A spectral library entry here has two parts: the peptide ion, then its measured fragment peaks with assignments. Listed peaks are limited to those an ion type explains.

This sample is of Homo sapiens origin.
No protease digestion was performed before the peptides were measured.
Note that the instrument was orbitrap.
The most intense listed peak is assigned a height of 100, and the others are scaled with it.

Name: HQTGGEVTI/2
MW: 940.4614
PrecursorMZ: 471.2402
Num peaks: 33
72.082 66 imm. V
74.061 79 imm. T
84.045 5 imm. E-H2O
86.097 83 imm. L/I
102.055 4 imm. E
110.072 29 imm. H
132.102 68 y1
173.129 4 int. VT-CO
183.114 4 int. VT-H2O
201.124 14 int. VT
204.089 2 b4-NH3²⁺
215.139 13 y2-H2O
233.150 80 y2
244.094 3 int. GGE
248.115 4 b2-H2O
249.098 13 b2-NH3
266.125 47 b2
314.209 3 y3-H2O
345.141 3 int. TGGE
367.172 7 b3
396.686 2 b8-H2O²⁺
424.193 2 b4
481.214 12 b5
582.263 6 a6
592.252 9 b6-H2O
593.235 2 b6-NH3
610.259 100 b6
681.333 25 a7
691.318 11 b7-H2O
709.327 64 b7
782.379 2 a8
792.366 19 b8-H2O
810.377 23 b8
Confidence: 99%

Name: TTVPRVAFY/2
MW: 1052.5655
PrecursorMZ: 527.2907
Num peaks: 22
74.061 5 a1
120.081 16 imm. F
136.076 27 imm. Y
173.129 3 int. TV-CO
175.108 16 a2
182.082 18 y1
185.092 31 b2-H2O
201.125 2 int. TV
203.103 19 b2
254.161 2 int. PR
284.161 11 b3-H2O
329.150 4 y2
424.267 2 int. PRVA
571.333 5 int. PRVAF
655.358 1 y5
697.434 3 a7
725.427 10 b7
752.408 100 y6
844.501 6 a8
851.477 32 y7
872.499 9 b8
952.520 4 y8
Confidence: 99%

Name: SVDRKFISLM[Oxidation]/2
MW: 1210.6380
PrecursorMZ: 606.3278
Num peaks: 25
84.082 28 imm. K-NH3
86.097 45 imm. L/I
102.055 6 y1-CH4SO
120.081 30 imm. F
159.113 31 a2
166.053 100 y1
173.129 12 int. IS-CO
183.113 2 int. IS-H2O
187.109 16 b2
201.123 20 int. IS
215.139 12 y2-CH4SO
233.165 2 int. FI-CO
261.159 2 int. FI
279.138 21 y2
366.169 8 y3
458.235 3 b4
586.329 7 b5
705.403 3 a6
733.399 14 b6
818.492 20 a7
846.481 40 b7
915.503 15 b8-H2O
933.523 21 b8
1018.610 35 a9
1046.596 10 b9
Confidence: 99%

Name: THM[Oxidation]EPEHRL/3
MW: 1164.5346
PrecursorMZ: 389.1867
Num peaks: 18
84.044 29 imm. E-H2O
102.055 25 imm. E
110.072 64 imm. H
112.087 4 imm. R-NH3
132.103 4 y1
213.136 6 y3²⁺
221.104 17 b2-H2O
239.115 56 b2
249.094 9 b4-H2O²⁺
277.088 4 int. M[Oxidation]E
288.203 10 y2
322.152 9 b3-CH4SO
386.151 21 b3
425.263 100 y3
515.191 39 b4
536.294 14 y4-H2O
554.304 28 y4
651.357 60 y5
Confidence: 99%